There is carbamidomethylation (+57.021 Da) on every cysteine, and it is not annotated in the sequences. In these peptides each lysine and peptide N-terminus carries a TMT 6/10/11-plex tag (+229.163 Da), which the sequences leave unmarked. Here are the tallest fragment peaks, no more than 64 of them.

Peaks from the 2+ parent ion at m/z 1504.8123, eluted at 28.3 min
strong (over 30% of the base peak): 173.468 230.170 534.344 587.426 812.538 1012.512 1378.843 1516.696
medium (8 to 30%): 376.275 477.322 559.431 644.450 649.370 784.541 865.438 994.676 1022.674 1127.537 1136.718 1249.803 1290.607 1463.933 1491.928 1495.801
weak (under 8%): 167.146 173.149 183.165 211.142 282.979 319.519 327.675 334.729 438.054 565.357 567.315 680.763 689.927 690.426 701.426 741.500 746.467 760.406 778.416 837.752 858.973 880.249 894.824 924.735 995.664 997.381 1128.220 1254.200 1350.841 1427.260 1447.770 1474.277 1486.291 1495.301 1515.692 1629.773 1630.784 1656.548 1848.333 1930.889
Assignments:
376.275,y1 +K
477.322,y2 +T
534.344,y3 +G
649.370,y4 +D
778.416,y5 +E
865.438,y6 +S
1012.512,y7 +F
1127.537,y8 +D
1290.607,y9 +Y
1516.696,y11 +PE
1629.773,y12 +I
587.426,b1 +K
644.450,b2 +G
741.500,b3 +P
812.538,b4 +A
1022.674,b6 +PL
1136.718,b7 +N
1249.803,b8 +L
1378.843,b9 +E
1491.928,b10 +I
746.467,b10++
760.406,y5-H2O
559.431,a1
784.541,a4
994.676,a6
1350.841,a9
1463.933,a10
1495.301,p-H2O++
1495.801,p-NH3++
211.142,int PL
567.315,int PLNLE
230.170,cleaved tag
1630.784,y12 13C
Potential peptides:
- KGPAPLNLEIPEYDFSEDGTK selected as M+1 [secure, 99%]
Formula: C128[13C]12H218N27[15N]3O42
Monoisotopic mass: 3006.6159 Da
Share of listed intensity explained: 80%
Bond coverage: 18 of 20
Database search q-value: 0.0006
Source protein: Cytochrome b-c1 complex subunit Rieske, mitochondrial (CTHT_0036520, G0S7E0)
Protein's organism: Chaetomium thermophilum
Measured neutral mass: 3007.610 Da (M+1 peak)

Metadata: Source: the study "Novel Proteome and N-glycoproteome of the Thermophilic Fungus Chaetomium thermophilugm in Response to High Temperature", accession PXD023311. The origin of the sample is Thermochaetoides thermophila. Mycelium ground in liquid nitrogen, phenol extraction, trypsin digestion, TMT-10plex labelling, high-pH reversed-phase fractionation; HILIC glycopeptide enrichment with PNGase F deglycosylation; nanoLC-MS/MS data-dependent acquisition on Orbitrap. The peptides result from digestion with trypsin. Acquisition: HCD on Q Exactive Plus.